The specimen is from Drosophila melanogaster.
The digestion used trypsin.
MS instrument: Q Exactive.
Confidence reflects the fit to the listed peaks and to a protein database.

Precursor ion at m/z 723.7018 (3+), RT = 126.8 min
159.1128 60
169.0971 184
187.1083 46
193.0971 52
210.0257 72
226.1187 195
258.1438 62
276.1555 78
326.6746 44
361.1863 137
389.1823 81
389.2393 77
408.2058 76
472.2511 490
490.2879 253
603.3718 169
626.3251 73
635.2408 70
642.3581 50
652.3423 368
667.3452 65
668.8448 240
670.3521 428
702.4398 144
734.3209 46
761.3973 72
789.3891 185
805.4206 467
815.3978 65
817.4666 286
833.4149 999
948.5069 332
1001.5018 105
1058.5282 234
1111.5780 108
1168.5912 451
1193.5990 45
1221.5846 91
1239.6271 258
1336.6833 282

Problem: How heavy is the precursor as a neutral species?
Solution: It comes to 2168.084 Da, via (m/z − 1.00728) × 3.

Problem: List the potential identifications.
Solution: VRTDPTYPAGYMDVITLEK
Est. probability: 0.99
Other possibilities: none found

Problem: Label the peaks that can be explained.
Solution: 169.0971 [int(PA)]; 226.1187 [int(PAG)]; 258.1438 [y2-18]; 276.1555 [y2]; 326.6746 [b6-18^2]; 389.1823 [int(YPAG)]; 389.2393 [y3]; 408.2058 [b7-18^2]; 472.2511 [b4]; 490.2879 [y4]; 603.3718 [y5]; 642.3581 [a6]; 652.3423 [b6-18]; 668.8448 [y12^2]; 670.3521 [b6]; 702.4398 [y6]; 805.4206 [a7]; 815.3978 [b7-18]; 817.4666 [y7]; 833.4149 [b7]; 948.5069 [y8]; 1001.5018 [b9]; 1058.5282 [b10]; 1111.5780 [y9]; 1168.5912 [y10]; 1193.5990 [a11]; 1221.5846 [b11]; 1239.6271 [y11]; 1336.6833 [y12]

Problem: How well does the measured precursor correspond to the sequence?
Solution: The calculated value is m/z 723.7014, and the resulting error is +0.6 ppm.

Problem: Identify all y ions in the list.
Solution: y2, y3, y4, y5, y6, y7, y8, y9, y10, y11 and y12.

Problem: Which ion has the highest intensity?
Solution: m/z 833.4149 is assigned as b7, that is, the first 7 residues (VRTDPTY), charge 1+.

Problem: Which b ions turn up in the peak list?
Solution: b4, b6, b7, b9, b10 and b11.